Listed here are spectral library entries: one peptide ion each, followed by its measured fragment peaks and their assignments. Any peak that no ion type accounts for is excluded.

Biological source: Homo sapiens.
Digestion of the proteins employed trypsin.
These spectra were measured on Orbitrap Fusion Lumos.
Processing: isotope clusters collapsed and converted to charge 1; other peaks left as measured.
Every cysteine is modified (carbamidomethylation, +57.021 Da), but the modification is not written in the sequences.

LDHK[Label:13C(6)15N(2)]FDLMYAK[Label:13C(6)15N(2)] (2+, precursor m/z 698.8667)
1168.62,100 y9;
895.45,55 y7;
1031.56,38 y8;
366.18,19 b3;
1171.57,19 b9;
1283.65,16 y10;
226.16,15 y2;
1008.51,14 b8;
389.23,13 y3;
155.13,13 y1;
137.12,12 y1-18;
110.07,11 immonium H;
1242.61,10 b10;
502.29,10 b4;
274.18,9 int(HK[Label:13C(6)15N(2)]);
633.35,8 y5;
748.38,8 y6;
764.38,7 b6;
136.08,7 immonium Y;
649.35,5 b5;
520.27,5 y4;
484.28,5 b4-18;
348.17,4 b3-18;
253.09,4 int(DH)
Estimated probability: 99%

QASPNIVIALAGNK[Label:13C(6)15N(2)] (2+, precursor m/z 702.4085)
1117.68,100 y11;
793.50,51 y8;
1204.71,45 y12;
694.43,32 y7;
581.35,19 y6;
200.10,17 b2;
594.29,14 b6-17;
906.59,14 y9;
287.14,11 b3;
397.23,9 y4;
1020.63,9 y10;
212.10,8 int(PN);
481.21,8 b5-17;
326.19,7 y3;
172.11,7 a2;
325.19,6 int(PNI);
269.12,6 b3-18;
510.31,6 y5;
270.11,4 b3-17;
1275.75,4 y13;
182.09,4 b2-18;
593.86,4 y12-18^2;
183.08,4 b2-17;
137.12,3 y1-18;
424.26,3 int(PNIV);
594.35,2 y12-17^2;
412.22,2 int(SPNI);
593.31,2 b6-18;
537.34,2 int(PNIVI)
Estimated probability: 99%

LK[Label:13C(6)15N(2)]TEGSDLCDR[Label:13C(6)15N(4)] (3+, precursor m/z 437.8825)
460.19,100 y3;
573.27,58 y4;
739.37,45 b7;
300.15,20 y2;
688.30,18 y5;
721.36,16 b7-18;
185.13,16 y1;
1198.55,10 y10;
832.35,7 y7;
201.12,6 int(DL-28);
1180.54,6 y10-18;
250.20,6 b2;
231.10,5 int(TE);
203.10,4 int(TE-28);
133.04,4 immonium C(cam);
670.28,3 y5-18;
230.60,3 y3^2;
824.46,2 a8;
961.39,2 y8;
775.33,2 y6;
480.29,2 b4;
1062.44,2 y9;
351.25,2 b3;
222.08,2 y3-17^2;
814.34,2 y7-18;
852.46,2 b8;
537.31,2 b5;
288.12,2 int(TEG);
519.30,1 b5-18;
943.38,1 y8-18;
229.12,1 int(DL);
834.45,1 b8-18
Estimated probability: 99%